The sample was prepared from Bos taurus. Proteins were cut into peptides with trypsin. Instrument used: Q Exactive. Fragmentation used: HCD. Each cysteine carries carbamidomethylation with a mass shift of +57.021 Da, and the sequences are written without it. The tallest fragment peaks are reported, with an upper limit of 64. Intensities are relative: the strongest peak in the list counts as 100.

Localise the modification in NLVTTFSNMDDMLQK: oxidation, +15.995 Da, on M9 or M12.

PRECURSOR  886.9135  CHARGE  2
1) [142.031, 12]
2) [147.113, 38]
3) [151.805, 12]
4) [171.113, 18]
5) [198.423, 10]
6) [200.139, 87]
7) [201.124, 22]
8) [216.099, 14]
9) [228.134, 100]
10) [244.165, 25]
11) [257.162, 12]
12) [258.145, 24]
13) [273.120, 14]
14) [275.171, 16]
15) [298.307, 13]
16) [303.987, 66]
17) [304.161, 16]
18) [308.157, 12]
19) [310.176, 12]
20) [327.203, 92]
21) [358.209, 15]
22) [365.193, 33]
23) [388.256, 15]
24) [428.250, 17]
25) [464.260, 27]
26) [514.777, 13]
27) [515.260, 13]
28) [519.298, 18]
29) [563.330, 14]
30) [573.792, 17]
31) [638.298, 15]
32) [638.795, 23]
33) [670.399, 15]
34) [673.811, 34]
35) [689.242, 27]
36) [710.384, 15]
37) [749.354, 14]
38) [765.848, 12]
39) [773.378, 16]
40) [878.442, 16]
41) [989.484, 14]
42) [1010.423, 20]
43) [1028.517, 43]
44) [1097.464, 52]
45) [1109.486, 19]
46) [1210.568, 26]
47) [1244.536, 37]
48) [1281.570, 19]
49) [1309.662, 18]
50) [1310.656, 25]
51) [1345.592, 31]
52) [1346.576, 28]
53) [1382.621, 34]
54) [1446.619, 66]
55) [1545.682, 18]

Looking at y4 at 519.298 and y6 at 749.354, the match is with M9, not with M12. Localized to M9: NLVTTFSNM[Oxidation]DDMLQK.

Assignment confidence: 0.99
Ion assignments: b2 (228.134) | b3 (327.203) | a2 (200.139) | y12 (1446.619) | y9 (1097.464) | y1 (147.113) | y10 (1244.536) | y12-64 (1382.621) | y11 (1345.592) | y2-17 (258.145) | internal-VT (201.124) | y8 (1010.423) | y11-64 (1281.570) | y13 (1545.682) | y4 (519.298) | b4 (428.250) | y2 (275.171) | y3 (388.256) | y6 (749.354) | b3-17 (310.176) | y2-18 (257.162)